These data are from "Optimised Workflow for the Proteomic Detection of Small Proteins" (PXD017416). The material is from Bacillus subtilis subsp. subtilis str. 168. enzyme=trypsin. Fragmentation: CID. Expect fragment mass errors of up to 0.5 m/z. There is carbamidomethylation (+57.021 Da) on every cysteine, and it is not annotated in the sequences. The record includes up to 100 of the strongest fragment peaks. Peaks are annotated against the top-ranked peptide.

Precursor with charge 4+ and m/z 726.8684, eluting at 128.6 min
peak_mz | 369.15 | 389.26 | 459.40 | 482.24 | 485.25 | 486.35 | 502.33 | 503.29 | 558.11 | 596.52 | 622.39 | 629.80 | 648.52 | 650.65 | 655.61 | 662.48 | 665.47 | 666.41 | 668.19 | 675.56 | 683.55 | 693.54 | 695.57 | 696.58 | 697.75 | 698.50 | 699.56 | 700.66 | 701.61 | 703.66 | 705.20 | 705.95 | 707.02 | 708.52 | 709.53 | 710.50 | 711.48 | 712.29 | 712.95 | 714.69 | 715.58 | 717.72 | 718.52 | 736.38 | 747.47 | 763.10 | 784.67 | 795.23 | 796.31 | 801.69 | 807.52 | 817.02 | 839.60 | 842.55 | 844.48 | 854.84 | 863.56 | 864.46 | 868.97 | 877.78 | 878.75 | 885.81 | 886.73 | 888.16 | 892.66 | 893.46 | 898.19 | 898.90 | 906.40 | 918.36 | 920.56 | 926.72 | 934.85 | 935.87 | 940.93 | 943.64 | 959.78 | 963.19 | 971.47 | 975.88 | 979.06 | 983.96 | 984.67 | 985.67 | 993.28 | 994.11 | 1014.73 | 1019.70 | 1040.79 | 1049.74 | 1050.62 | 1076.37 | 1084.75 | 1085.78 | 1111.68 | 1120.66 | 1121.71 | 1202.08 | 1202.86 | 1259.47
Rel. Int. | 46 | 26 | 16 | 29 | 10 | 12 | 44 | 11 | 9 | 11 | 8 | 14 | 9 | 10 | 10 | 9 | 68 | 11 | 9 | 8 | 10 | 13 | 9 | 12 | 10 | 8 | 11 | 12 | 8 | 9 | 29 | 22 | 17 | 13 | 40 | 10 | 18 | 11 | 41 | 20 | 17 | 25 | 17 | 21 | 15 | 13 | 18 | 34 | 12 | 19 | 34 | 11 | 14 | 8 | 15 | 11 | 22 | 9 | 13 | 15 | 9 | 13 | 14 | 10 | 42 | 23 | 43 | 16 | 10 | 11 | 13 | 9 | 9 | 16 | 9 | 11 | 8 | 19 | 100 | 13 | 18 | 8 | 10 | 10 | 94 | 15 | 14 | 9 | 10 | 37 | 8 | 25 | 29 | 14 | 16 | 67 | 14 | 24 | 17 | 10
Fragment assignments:
389.26 → y3
502.33 → y4
665.47 → y5
807.52 → y7
920.56 → y8
695.57 → y12++
898.19 → y23+++
486.35 → b4
993.28 → b17++
1049.74 → b18++
1120.66 → b20++
1202.08 → b21++
736.38 → y6 or a6
503.29 → y4 iso1
666.41 → y5 iso1
Best hit: VISWYDNESGYSNRVVDLAAYIAK[+43.0058]K
Assignment confidence: 85%
Other possibilities: another sequence or form (15%)
Theoretical neutral mass: 2903.4454 Da | Error: -0.3 ppm | Matched intensity: 27% | Bonds covered: 8 of 24 | From protein: Glyceraldehyde-3-phosphate dehydrogenase 1 (gapA, P09124) | Residues: 309-333 | Species: Bacillus subtilis | Measured neutral mass: 2903.444 Da | Order not shown by the fragments: V1-I2, S3-W4, Y5-N13, R14-D17, A23-K25